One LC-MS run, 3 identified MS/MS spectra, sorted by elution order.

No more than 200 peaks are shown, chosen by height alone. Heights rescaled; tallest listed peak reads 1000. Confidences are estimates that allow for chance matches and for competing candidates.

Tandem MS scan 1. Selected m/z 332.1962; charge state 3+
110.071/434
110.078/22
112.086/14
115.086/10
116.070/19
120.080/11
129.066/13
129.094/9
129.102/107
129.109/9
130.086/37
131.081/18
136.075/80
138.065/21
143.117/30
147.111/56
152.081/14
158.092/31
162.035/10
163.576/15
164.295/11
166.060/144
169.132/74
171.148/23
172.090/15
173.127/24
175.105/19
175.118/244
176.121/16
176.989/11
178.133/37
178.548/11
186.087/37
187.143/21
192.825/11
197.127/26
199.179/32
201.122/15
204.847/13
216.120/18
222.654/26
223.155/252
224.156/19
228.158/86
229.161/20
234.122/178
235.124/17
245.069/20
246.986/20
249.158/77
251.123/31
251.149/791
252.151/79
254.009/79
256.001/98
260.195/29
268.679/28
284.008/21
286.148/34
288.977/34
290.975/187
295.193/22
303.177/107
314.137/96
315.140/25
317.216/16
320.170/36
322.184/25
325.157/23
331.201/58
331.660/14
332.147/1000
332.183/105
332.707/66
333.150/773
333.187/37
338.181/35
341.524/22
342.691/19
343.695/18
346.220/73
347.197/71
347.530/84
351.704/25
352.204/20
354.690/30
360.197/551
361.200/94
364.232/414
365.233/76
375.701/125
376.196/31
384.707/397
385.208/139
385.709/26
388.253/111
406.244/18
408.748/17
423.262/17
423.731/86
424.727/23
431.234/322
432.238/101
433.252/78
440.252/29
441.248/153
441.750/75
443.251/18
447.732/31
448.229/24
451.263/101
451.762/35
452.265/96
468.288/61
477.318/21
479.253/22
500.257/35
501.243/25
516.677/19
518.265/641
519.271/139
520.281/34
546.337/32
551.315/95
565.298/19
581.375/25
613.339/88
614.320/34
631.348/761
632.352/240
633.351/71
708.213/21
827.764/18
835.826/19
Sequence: LLHLSAGQR (firm, 99%)
Modified residues: none | Matched intensity: 57% | Source protein: Tumor necrosis factor ligand superfamily member 9 (TNFSF9, P41273) | Protein's organism: Homo sapiens
Matched peaks: 175.118 y1, 303.177 y2, 360.197 y3, 431.234 y4, 216.120 y4 2+, 518.265 y5, 631.348 y6, 384.707 y7 2+, 441.248 y8 2+, 364.232 b3, 477.318 b4, 158.092 y1-NH3, 286.148 y2-NH3, 172.090 y3-NH3 2+, 500.257 y5-H2O, 501.243 y5-NH3, 251.123 y5-NH3 2+, 613.339 y6-H2O, 614.320 y6-NH3, 375.701 y7-H2O 2+, 376.196 y7-NH3 2+, 346.220 b3-H2O, 546.337 b5-H2O, 199.179 a2, 129.066 int AG, 173.127 int LS-CO, 186.087 int GQ, 201.122 int LS, 223.155 int LH-CO, 251.149 int LH, 320.170 int HLS-H2O, 338.181 int HLS, 451.263 int LHLS, 110.071 immonium H, 112.086 immonium R-NH3, 176.121 y1 isotope, 224.156 int LH-CO isotope, 252.151 int LH isotope, 361.200 y3 isotope, 365.233 b3 isotope, 385.208 y7 2+ isotope, 385.709 y7 2+ 2nd isotope, 432.238 y4 isotope, 441.750 y8 2+ isotope, 519.271 y5 isotope, 632.352 y6 isotope, 633.351 y6 2nd isotope

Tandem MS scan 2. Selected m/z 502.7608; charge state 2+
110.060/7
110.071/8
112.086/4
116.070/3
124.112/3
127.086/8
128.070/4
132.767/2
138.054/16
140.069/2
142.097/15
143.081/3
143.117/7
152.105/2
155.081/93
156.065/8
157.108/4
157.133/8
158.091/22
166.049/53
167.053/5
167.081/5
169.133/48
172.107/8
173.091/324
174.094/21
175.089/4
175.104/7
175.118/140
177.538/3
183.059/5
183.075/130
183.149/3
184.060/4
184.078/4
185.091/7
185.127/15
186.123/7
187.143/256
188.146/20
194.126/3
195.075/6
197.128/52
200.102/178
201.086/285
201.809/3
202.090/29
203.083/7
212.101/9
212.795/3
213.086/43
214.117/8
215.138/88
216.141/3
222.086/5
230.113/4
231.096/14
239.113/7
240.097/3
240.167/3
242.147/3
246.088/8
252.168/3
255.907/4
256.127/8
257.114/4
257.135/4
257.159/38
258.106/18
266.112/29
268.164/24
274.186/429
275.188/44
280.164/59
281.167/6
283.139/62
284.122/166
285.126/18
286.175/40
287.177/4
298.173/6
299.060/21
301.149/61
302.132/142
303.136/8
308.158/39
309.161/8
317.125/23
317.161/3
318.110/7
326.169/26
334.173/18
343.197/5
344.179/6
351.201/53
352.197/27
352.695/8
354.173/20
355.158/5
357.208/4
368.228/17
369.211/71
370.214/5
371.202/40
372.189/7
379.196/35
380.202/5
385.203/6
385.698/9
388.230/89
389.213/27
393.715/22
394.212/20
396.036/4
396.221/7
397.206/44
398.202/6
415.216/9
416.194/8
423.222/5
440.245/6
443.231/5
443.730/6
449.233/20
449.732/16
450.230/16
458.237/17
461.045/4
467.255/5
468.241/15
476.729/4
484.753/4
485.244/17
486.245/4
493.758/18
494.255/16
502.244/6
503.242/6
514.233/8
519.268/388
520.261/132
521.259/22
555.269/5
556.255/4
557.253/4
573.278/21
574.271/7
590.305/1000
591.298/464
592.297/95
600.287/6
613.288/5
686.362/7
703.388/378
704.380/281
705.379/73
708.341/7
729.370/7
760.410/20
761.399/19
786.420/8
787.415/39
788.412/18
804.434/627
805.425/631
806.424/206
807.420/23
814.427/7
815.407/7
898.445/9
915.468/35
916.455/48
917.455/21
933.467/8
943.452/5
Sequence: AQ[+0.9840]TLAMNVR (firm, 98%)
Modified residues: deamidation on Q2 | Matched intensity: 61% | Source protein: MHC class I polypeptide-related sequence A (MICA, Q29983) | Protein's organism: Homo sapiens
Matched peaks: 175.118 y1, 274.186 y2, 388.230 y3, 519.268 y4, 590.305 y5, 703.388 y6, 352.197 y6 2+, 804.434 y7, 201.086 b2, 302.132 b3, 415.216 b4, 157.108 y1-H2O, 158.091 y1-NH3, 257.159 y2-NH3, 371.202 y3-NH3, 573.278 y5-NH3, 686.362 y6-NH3, 786.420 y7-H2O, 787.415 y7-NH3, 393.715 y7-H2O 2+, 915.468 y8-H2O, 916.455 y8-NH3, 458.237 y8-H2O 2+, 183.075 b2-H2O, 184.060 b2-NH3, 284.122 b3-H2O, 397.206 b4-H2O, 468.241 b5-H2O, 173.091 a2, 493.758 p-H2O 2+, 157.133 int LA-CO, 175.089 int AM-CO, 185.127 int LA, 186.123 int NV-CO, 187.143 int TL-CO, 197.128 int TL-H2O, 203.083 int AM, 213.086 int Q[+0.9840]T-H2O, 214.117 int NV, 215.138 int TL, 231.096 int Q[+0.9840]T, 246.088 int MN, 268.164 int TLA-H2O, 286.175 int TLA, 317.125 int AMN, 326.169 int Q[+0.9840]TL-H2O, 344.179 int Q[+0.9840]TL, 416.194 int AMNV, 112.086 immonium R-NH3, 174.094 a2 isotope, 184.078 b2-H2O isotope, 188.146 int TL-CO isotope, 202.090 b2 isotope, 216.141 int TL isotope, 275.188 y2 isotope, 285.126 b3-H2O isotope, 287.177 int TLA isotope, 303.136 b3 isotope, 494.255 p-H2O 2+ isotope, 788.412 y7-NH3 isotope, 917.455 y8-NH3 isotope

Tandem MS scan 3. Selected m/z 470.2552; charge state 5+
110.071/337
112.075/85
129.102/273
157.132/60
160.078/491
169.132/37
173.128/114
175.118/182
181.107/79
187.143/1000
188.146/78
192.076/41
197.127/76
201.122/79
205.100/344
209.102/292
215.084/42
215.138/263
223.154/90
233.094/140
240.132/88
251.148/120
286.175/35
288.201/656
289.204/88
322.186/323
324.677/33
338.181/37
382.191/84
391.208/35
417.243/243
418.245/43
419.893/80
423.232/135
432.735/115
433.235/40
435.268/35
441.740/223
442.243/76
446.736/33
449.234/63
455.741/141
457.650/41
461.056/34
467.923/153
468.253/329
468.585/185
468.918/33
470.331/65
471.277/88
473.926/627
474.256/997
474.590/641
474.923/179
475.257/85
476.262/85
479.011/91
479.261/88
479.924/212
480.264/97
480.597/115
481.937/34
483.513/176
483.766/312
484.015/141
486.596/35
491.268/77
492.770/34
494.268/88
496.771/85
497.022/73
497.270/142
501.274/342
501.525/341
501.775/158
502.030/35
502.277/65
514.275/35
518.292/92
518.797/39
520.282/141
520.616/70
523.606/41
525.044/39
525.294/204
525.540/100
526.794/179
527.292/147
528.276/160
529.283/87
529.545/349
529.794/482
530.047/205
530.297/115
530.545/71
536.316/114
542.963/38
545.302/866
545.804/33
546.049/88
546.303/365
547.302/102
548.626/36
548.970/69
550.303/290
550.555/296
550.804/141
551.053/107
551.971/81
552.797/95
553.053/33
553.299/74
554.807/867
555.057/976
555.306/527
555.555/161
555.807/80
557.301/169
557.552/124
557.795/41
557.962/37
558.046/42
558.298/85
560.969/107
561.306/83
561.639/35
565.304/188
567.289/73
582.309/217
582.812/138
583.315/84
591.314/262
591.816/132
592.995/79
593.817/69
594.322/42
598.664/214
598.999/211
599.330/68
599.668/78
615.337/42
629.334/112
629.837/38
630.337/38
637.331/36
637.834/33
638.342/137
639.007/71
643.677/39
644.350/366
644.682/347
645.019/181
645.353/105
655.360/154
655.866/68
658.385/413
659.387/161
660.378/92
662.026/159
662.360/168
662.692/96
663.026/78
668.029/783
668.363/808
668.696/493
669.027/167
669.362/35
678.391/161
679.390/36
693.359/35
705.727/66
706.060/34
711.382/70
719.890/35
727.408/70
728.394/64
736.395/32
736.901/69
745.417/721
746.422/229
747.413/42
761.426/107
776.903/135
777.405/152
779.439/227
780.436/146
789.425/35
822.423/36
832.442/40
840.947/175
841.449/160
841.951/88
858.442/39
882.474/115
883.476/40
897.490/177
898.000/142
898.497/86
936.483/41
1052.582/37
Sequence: MTLAHIKDQKEGLHSLQEIR (firm, 99%)
Modified residues: none | Matched intensity: 38% | Source protein: MHC class I polypeptide-related sequence A (MICA, Q29983) | Protein's organism: Homo sapiens
Matched peaks: 175.118 y1, 288.201 y2, 417.243 y3, 545.302 y4, 658.385 y5, 745.417 y6, 882.474 y7, 441.740 y7 2+, 1052.582 y9, 526.794 y9 2+, 591.314 y10 2+, 655.360 y11 2+, 776.903 y13 2+, 840.947 y14 2+, 560.969 y14 3+, 897.490 y15 2+, 598.664 y15 3+, 668.029 y17 3+, 705.727 y18 3+, 233.094 b2, 455.741 b8 2+, 527.292 y4-H2O, 528.276 y4-NH3, 727.408 y6-H2O, 728.394 y6-NH3, 432.735 y7-H2O 2+, 582.309 y10-H2O 2+, 832.442 y14-NH3 2+, 215.084 b2-H2O, 446.736 b8-H2O 2+, 205.100 a2, 286.175 int TLA, 322.186 int LAH, 338.181 int LHS, 423.232 int TLAH, 435.268 int LAHI, 494.268 int HIKD, 110.071 immonium H, 289.204 y2 isotope, 418.245 y3 isotope, 433.235 y7-H2O 2+ isotope, 442.243 y7 2+ isotope, 529.283 y4-NH3 isotope, 546.303 y4 isotope, 547.302 y4 2nd isotope, 561.306 y14 3+ isotope, 561.639 y14 3+ 2nd isotope, 582.812 y10-H2O 2+ isotope, 583.315 y10-H2O 2+ 2nd isotope, 591.816 y10 2+ isotope, 598.999 y15 3+ isotope, 599.330 y15 3+ 2nd isotope, 599.668 y15 3+ 3rd isotope, 655.866 y11 2+ isotope, 659.387 y5 isotope, 668.363 y17 3+ isotope, 668.696 y17 3+ 2nd isotope, 669.027 y17 3+ 3rd isotope, 706.060 y18 3+ isotope, 746.422 y6 isotope, 777.405 y13 2+ isotope, 841.449 y14 2+ isotope, 841.951 y14 2+ 2nd isotope, 883.476 y7 isotope

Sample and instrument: Material from Homo sapiens was analysed. For digestion, trypsin was used. How were the ions fragmented? By HCD.